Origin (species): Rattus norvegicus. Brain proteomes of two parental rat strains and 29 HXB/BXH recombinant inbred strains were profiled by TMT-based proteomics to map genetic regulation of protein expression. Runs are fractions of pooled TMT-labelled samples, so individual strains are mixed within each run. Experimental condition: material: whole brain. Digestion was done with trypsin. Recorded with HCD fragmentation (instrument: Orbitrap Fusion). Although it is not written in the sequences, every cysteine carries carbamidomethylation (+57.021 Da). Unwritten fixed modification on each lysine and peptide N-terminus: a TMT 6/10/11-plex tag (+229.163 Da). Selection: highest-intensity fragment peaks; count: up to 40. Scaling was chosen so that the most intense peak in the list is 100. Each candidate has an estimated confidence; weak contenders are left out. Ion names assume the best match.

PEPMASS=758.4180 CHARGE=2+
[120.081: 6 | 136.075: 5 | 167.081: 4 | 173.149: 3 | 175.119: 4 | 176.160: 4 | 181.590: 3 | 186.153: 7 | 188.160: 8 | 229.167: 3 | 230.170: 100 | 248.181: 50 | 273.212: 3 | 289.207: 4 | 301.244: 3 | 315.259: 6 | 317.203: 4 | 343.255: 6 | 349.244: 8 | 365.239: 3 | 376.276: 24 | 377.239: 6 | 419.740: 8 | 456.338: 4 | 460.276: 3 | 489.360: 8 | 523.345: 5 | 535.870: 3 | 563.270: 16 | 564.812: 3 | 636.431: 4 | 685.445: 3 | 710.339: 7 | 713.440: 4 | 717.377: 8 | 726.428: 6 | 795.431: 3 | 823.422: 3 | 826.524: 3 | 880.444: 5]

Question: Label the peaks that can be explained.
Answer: 376.28 = y1 +K, 489.36 = y2 +I, 317.20 = b1 +S, 563.27 = b3 +MD, 710.34 = b4 +F, 823.42 = b5 +I, 880.44 = b6 +G, 289.21 = a1, 795.43 = a5, 120.08 = imm. F, 230.17 = tag ion

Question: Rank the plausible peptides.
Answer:
1. SMDFIGM(+15.99)IK 99%

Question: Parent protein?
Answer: VPS35 endosomal protein-sorting factor-like (Vps35l, Q5XI83), residues 444 to 452 (other genes whose proteins hold it: 1).